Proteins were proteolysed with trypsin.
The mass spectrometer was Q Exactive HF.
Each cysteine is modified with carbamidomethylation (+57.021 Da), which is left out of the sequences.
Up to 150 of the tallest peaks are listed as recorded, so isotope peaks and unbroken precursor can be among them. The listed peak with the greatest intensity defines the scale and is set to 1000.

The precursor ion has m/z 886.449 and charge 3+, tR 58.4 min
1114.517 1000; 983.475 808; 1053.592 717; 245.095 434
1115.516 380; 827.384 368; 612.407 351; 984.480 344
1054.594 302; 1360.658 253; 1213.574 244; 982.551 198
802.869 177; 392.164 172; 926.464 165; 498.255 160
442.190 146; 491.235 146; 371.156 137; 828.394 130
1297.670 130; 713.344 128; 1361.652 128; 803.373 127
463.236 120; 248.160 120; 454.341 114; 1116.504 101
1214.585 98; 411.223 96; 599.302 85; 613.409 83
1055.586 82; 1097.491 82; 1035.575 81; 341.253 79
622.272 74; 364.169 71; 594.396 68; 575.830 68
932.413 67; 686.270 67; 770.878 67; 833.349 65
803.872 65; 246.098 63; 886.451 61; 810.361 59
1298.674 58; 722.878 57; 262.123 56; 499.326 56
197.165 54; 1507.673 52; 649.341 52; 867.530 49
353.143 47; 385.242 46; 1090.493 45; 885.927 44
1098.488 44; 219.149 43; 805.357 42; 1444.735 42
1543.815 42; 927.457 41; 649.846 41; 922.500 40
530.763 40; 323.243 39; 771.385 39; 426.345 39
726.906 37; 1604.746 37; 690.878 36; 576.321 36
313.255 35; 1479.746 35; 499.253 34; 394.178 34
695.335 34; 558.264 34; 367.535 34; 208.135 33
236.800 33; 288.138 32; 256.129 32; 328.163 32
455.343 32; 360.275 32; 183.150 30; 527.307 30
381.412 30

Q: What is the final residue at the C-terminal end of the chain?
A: Lysine, written K.

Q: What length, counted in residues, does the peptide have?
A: Number of residues: 25.

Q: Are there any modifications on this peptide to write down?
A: Yes, it is modified: oxidation on M13.

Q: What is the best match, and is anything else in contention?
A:
1) KVIISAPSADAPM[+15.9949]FVMGVNNTSYTK (99%)

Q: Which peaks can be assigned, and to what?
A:
245.095 int(PM[+15.9949])
246.098 int(PM[+15.9949]) iso1
248.160 y2
256.129 int(SAP)
288.138 int(VMG)
313.255 a3
323.243 b3-H2O
328.163 int(VNN)
341.253 b3
371.156 int(PSAD)
385.242 int(IISA)
392.164 int(PM[+15.9949]F)
394.178 int(M[+15.9949]FV)
411.223 y3
426.345 a4
442.190 int(PSADA)
454.341 b4
455.343 b4 iso1
491.235 int(PM[+15.9949]FV)
498.255 y4
527.307 b11²⁺
575.830 b12²⁺
594.396 b6-H2O
599.302 y5
612.407 b6
613.409 b6 iso1
622.272 int(PM[+15.9949]FVM)
649.341 b13²⁺
649.846 b13²⁺ iso1
695.335 y6-H2O
713.344 y6
722.878 b14²⁺
770.878 y14-CH4SO²⁺
771.385 y14-CH4SO²⁺ iso1
802.869 y14²⁺
803.373 y14²⁺ iso1
803.872 y14²⁺ iso2
810.361 y7-NH3
827.384 y7
828.394 y7 iso1
867.530 b9
886.451 precursor³⁺
926.464 y8
982.551 b10
983.475 y9
984.480 y9 iso1
1035.575 b11-H2O
1053.592 b11
1054.594 b11 iso1
1097.491 y10-NH3
1098.488 y10-NH3 iso1
1114.517 y10
1115.516 y10 iso1
1213.574 y11
1214.585 y11 iso1
1297.670 b13
1298.674 b13 iso1
1360.658 y12
1361.652 y12 iso1
1444.735 b14
1507.673 y13
1543.815 b15
1604.746 y14